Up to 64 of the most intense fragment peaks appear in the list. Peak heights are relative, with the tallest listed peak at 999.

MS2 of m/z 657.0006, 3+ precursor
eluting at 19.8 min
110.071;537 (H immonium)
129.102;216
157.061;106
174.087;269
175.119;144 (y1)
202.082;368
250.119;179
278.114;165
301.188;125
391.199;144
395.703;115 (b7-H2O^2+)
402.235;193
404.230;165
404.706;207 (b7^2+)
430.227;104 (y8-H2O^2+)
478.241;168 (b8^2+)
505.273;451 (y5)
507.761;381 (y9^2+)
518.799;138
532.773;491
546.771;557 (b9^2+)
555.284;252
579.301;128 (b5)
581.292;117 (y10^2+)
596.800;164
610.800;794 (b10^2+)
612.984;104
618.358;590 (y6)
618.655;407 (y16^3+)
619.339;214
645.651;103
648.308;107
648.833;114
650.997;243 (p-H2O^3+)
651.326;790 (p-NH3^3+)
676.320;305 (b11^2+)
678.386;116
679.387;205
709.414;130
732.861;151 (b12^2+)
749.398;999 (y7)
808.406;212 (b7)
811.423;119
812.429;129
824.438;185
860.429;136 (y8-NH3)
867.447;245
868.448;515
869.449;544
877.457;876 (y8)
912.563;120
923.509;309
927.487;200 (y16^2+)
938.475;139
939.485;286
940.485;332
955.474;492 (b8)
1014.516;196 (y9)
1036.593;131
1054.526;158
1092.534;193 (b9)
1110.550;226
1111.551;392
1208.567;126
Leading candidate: DGRIHTQFHQMLTATGR
Confidence: very strong, 99%
Modifications: none
Molecular formula: C83H133N29O25S
Precursor mass error: +2.6 ppm
Share of listed intensity explained: 54%
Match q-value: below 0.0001
Protein: DNA polymerase I (polA, B2UNN5)
Protein positions: 669-685
Neutral mass: 1967.980 Da

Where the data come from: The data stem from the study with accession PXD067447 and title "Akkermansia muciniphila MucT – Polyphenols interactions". The sample was prepared from Akkermansia muciniphila ATCC BAA-835. Experimental condition: strain: MucT (ATCC BAA-835); material: cells; medium: basal medium; treatment: vehicle control; time: 21 h. Digestion enzyme: trypsin. Instrument and fragmentation method: Orbitrap Exploris 480, HCD.